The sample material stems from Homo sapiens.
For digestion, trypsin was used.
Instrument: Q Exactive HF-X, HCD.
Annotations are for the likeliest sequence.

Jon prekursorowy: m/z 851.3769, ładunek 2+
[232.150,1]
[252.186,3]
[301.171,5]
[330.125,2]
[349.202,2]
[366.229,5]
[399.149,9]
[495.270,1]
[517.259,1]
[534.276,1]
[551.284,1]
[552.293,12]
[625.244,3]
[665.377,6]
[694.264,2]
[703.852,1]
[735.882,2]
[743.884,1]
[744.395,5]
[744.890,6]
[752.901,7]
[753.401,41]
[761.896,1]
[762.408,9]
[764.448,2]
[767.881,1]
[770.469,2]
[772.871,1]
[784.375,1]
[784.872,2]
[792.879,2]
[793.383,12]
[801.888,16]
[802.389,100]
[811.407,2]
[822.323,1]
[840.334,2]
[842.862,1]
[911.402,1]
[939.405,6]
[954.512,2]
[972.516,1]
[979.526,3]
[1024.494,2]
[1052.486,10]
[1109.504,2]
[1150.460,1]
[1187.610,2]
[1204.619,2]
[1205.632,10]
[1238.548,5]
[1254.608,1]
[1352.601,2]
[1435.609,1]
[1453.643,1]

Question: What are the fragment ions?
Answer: 802.389 precursor-H3PO4++ | 552.293 y5+ | 1205.632 y11+ | 1052.486 b9-H3PO4+ | 399.149 b3-H3PO4+ | 939.405 b8-H3PO4+ | 665.377 y6+ | 1238.548 b11-H3PO4+ | 366.229 y3+ | 625.244 b5-H3PO4+ | 979.526 y9+ | 252.186 y2+ | 764.448 y7+ | 1352.601 b12-H3PO4+ | 330.125 b2+ | 840.334 b7-H3PO4+ | 1109.504 b10-H3PO4+ | 1187.610 y11-H2O+ | 349.202 y3-NH3+ | 1150.460 b9+ | 1453.643 b13-H3PO4+ | 232.150 b2-H3PO4+ | 495.270 y4+ | 767.881 y13++ | 842.862 precursor-NH3++ | 534.276 y5-H2O+

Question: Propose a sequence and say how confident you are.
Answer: S(ph)R(+6)S(ph)PESQVIGENTK(+4)
Certainty: confident, 99%

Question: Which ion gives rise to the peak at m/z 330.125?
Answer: The peak at m/z 330.125 is the ion b2+, which here means the first 2 residues (SR), charge 1+.

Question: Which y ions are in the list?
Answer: y2, y3, y4, y5, y6, y7, y9, y11 and y13.

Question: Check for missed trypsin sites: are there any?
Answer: No.

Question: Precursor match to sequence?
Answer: Expected m/z 851.3781; deviation -1.4 ppm.